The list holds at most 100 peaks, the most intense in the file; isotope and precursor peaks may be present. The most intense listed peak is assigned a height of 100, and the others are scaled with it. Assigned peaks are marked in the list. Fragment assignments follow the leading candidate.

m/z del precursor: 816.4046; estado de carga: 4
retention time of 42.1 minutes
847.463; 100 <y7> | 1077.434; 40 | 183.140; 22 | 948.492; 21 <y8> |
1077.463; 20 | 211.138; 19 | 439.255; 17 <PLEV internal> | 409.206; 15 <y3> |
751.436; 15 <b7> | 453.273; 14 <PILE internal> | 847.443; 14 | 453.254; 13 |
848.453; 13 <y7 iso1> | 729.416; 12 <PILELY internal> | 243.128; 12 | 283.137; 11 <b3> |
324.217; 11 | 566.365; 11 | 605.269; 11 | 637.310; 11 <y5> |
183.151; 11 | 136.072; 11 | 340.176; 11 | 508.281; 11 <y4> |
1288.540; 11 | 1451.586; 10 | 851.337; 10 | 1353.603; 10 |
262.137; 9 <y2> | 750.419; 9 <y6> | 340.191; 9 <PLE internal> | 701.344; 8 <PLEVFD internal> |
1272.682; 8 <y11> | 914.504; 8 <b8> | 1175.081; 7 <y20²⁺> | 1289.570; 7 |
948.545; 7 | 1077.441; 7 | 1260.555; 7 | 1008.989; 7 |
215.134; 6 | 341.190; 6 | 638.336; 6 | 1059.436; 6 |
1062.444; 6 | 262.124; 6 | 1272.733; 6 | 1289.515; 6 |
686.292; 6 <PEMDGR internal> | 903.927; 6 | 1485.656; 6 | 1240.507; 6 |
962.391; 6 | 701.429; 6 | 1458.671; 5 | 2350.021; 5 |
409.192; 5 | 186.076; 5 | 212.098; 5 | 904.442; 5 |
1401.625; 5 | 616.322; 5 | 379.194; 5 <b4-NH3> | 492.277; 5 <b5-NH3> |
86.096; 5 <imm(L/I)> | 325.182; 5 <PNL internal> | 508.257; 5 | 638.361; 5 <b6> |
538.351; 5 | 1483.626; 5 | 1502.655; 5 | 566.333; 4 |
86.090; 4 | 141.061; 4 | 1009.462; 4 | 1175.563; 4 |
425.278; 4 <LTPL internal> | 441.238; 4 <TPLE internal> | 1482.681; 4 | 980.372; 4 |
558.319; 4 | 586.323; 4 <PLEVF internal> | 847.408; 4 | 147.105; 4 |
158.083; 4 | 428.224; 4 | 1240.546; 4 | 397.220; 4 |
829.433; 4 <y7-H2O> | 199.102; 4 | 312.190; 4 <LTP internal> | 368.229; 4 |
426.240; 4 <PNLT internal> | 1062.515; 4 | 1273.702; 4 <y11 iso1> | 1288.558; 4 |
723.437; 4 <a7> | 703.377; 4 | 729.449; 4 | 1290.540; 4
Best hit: NAPILELYPEMDGRFEDPNLTPLEVFDK
Confidence: high
Modified residues: none
Monoisotopic mass: 3261.5904 Da
Error: -0.3 ppm
Matched intensity: 42%
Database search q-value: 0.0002
Measured neutral mass: 3261.589 Da
Order not fixed by the main ion series: N1-P3, I4-E6, P9-D17, P18-L20, D27-K28

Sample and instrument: For digestion, trypsin was used.